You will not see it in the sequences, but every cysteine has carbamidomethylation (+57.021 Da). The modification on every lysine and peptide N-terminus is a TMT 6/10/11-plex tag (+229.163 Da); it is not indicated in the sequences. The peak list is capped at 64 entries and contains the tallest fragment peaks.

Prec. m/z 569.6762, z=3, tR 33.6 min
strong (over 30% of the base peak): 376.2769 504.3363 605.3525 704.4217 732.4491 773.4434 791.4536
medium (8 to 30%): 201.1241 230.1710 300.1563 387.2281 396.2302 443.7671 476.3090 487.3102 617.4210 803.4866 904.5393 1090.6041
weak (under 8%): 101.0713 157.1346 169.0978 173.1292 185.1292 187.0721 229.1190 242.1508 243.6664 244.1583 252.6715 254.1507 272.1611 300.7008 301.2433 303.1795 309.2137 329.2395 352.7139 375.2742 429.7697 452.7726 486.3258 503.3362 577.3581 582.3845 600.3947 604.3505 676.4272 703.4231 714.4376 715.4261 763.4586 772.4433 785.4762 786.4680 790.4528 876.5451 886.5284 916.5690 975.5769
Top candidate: VFEVSLADLQK [99%]
Calculated monoisotopic mass: 1706.0020 Da
Cleavages seen: 10 of 10
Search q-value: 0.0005
Neutral mass: 1706.007 Da
Order not shown by the fragments: none
Assigned peaks:
101.0713 Imm-Q
157.1346 int. LA-CO
173.1292 int. SL-CO
185.1292 int. LA
187.0721 int. AD
201.1241 int. SL
229.1190 int. EV
230.1710 tag ion
242.1508 int. LQ
244.1583 y2-NH3++
252.6715 y2++
254.1507 int. SLA-H2O
272.1611 int. SLA
300.1563 int. LAD
300.7008 y3-NH3++
301.2433 a1
309.2137 y3++
329.2395 b1
376.2769 y1
476.3090 b2
486.3258 y2-H2O
487.3102 y2-NH3
504.3363 y2
577.3581 a3
600.3947 y3-NH3
605.3525 b3
617.4210 y3
676.4272 a4
704.4217 b4
714.4376 y4-H2O
715.4261 y4-NH3
732.4491 y4
763.4586 a5
773.4434 b5-H2O
785.4762 y5-H2O
791.4536 b5
803.4866 y5
876.5451 a6
886.5284 b6-H2O
904.5393 b6
916.5690 y6
975.5769 b7
1090.6041 b8

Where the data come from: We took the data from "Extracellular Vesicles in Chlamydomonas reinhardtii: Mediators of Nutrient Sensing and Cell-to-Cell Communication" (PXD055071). Derived from Chlamydomonas reinhardtii. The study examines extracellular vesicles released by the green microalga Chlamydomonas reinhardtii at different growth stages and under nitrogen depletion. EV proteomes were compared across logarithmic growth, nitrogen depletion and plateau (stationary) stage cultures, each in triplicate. Conditions of this sample: material: extracellular vesicles from culture medium. Enzyme used for proteolysis: trypsin. Fragmentation by HCD; spectra measured on Orbitrap Fusion.